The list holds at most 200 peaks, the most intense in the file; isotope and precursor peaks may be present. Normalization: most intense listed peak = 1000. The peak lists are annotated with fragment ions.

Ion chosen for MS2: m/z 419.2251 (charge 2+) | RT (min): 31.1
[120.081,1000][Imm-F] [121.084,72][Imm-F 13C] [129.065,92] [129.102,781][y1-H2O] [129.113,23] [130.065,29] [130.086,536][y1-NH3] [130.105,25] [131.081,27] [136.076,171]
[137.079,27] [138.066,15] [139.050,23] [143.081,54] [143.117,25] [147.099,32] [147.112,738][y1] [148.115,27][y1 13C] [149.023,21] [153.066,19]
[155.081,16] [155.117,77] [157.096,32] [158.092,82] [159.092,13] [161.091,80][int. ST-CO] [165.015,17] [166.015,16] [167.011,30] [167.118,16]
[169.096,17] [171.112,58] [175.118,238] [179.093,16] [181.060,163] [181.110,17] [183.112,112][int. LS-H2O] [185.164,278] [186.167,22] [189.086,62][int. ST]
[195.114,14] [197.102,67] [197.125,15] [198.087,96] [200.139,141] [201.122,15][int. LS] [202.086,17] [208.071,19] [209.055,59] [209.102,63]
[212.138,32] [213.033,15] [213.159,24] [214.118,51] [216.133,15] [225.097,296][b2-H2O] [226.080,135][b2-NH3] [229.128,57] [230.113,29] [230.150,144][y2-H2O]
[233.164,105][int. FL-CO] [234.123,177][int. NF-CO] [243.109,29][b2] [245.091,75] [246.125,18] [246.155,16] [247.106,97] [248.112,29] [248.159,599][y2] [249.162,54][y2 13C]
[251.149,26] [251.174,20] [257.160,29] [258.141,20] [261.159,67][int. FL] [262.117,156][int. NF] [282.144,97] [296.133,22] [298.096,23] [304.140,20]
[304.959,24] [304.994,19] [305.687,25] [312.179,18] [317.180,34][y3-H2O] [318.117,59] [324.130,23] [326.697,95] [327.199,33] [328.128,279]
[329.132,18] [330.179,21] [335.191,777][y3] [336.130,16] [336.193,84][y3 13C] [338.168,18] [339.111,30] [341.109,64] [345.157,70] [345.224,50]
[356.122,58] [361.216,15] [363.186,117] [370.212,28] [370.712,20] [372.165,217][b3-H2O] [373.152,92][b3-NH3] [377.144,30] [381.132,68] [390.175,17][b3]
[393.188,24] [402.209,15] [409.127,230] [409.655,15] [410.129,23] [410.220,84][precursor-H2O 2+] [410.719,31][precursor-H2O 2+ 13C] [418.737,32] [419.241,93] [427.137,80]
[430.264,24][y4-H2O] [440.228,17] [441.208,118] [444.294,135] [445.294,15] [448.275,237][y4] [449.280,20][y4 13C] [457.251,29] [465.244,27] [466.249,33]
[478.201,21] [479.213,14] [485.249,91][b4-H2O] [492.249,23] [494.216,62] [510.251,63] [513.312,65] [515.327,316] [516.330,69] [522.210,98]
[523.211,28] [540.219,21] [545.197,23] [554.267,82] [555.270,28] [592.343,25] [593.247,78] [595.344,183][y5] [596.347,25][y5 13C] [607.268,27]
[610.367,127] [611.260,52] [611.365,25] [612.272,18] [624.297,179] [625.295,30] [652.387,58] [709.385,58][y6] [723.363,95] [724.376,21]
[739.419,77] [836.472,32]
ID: QNFLSTK
Match confidence: confident
Modified residues: none; Formula: C37H60N10O12; Calculated monoisotopic mass: 836.4392 Da; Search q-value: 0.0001

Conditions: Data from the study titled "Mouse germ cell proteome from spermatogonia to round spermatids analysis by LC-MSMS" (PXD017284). The specimen is from Mus musculus. The sample: material: male germ cells; fraction: fraction 3. The peptides result from digestion with trypsin. Recorded with HCD fragmentation (instrument: Q Exactive HF).